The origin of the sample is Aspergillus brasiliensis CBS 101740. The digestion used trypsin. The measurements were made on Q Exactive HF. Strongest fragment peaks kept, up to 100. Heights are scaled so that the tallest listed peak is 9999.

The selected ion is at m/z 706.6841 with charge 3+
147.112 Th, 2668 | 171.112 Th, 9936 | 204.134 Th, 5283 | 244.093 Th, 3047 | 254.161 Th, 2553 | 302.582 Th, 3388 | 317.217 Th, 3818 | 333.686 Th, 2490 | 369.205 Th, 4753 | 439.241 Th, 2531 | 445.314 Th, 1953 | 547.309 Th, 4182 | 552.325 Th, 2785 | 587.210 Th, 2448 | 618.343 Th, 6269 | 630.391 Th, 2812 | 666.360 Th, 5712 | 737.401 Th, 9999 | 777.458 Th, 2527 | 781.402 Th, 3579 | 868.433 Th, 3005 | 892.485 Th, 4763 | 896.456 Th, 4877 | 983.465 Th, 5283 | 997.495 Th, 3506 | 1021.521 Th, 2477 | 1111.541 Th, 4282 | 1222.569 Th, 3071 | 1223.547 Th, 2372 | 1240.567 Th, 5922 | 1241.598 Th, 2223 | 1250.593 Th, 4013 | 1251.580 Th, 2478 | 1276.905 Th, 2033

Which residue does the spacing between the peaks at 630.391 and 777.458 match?
The peaks are 147.067 apart, matching phenylalanine (F) with residue mass 147.068.

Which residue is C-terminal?
Lysine (K)

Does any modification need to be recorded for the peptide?
No, nothing to report.

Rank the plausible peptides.
RPGQINAMDNEDFANAVKK 0.99

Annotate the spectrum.
147.112 y1 | 445.314 y4 | 630.391 y6 | 777.458 y7 | 892.485 y8 | 1021.521 y9 | 1250.593 y11 | 254.161 b2 | 439.241 b4 | 552.325 b5 | 666.360 b6 | 333.686 b6(2+) | 737.401 b7 | 369.205 b7(2+) | 868.433 b8 | 983.465 b9 | 244.093 internal NE
Probable co-eluting peptide: AVENTNYATELGK, charge 2, m/z 705.35; its peaks: 171.112 b2 | 204.134 y2 | 317.217 y3 | 547.309 y5 | 618.343 y6 | 781.402 y7